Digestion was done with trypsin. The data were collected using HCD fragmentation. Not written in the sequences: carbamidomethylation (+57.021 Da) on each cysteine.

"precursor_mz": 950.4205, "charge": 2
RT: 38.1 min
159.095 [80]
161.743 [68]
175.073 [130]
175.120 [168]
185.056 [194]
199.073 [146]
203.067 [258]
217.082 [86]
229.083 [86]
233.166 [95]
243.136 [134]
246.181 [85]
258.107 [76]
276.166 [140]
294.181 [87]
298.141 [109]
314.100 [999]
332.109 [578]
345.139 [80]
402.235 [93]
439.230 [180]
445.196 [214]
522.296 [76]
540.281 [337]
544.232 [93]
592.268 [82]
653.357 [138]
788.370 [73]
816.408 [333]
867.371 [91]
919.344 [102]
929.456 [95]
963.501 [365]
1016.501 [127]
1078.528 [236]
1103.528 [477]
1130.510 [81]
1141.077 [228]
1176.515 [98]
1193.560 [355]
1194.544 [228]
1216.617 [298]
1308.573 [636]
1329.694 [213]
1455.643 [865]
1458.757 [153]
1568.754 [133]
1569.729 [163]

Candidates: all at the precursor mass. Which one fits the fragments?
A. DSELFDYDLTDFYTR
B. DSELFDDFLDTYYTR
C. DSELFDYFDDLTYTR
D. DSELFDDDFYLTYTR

Answer: D, DSELFDDDFYLTYTR. The counts of b and y ions that match are 11 for A, 12 for B, 13 for C and 15 for D.

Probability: 99%
Fragment ions: 314.10 b3-H2O+; 1455.64 y11+; 1308.57 y10+; 332.11 b3+; 963.50 y7+; 1193.56 y9+; 540.28 y4+; 203.07 b2+; 1078.53 y8+; 445.20 b4+; 185.06 b2-H2O+; 439.23 y3+; 175.12 y1+; 199.07 int SE-H2O; 276.17 y2+; 653.36 y5+; 243.14 int EL; 1568.75 y12+; 175.07 a2+; 919.34 b8-H2O+; 1176.52 y9-NH3+; 217.08 int SE; 592.27 b5+